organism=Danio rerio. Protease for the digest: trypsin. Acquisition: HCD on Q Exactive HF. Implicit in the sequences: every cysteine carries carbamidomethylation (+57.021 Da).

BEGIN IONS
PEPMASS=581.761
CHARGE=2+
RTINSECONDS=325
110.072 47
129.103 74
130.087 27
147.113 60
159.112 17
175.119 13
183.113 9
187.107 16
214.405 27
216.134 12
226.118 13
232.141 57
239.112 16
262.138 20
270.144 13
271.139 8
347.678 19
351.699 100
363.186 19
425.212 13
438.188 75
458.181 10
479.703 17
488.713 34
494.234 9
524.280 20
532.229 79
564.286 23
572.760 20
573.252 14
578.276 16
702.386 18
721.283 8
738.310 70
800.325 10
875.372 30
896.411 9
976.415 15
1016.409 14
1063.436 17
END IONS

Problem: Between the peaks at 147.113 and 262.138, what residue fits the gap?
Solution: The gap amounts to 115.025; the matching residue is aspartate (D) at residue mass 115.027.

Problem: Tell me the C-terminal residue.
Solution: K, lysine.

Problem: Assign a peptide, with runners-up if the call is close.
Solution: VSTHCTNTDK
Estimated probability: 0.99

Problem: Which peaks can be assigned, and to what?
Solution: immonium H 110.072 | y1-H2O 129.103 | y1-NH3 130.087 | y1 147.113 | a2 159.112 | b2 187.107 | int TH 239.112 | y2 262.138 | b3-H2O 270.144 | y3 363.186 | b4 425.212 | y7^2 438.188 | y8-H2O^2 479.703 | y8^2 488.713 | y9^2 532.229 | parent-H2O^2 572.760 | parent-NH3^2 573.252 | y5 578.276 | y6-NH3 721.283 | y6 738.310 | b7 800.325 | y7 875.372 | y8 976.415 | b9 1016.409 | y9 1063.436

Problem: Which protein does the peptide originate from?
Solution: Tumor necrosis factor receptor superfamily member 6 (fas, A0ACD6B665), residues 50 to 59.

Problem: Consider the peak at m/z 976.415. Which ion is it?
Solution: The m/z 976.415 peak is y8, meaning the last 8 residues (THCTNTDK), charge 1+.

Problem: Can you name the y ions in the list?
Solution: y1, y2, y3, y5, y6, y7, y8 and y9.

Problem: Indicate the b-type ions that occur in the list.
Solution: b2, b4, b7 and b9.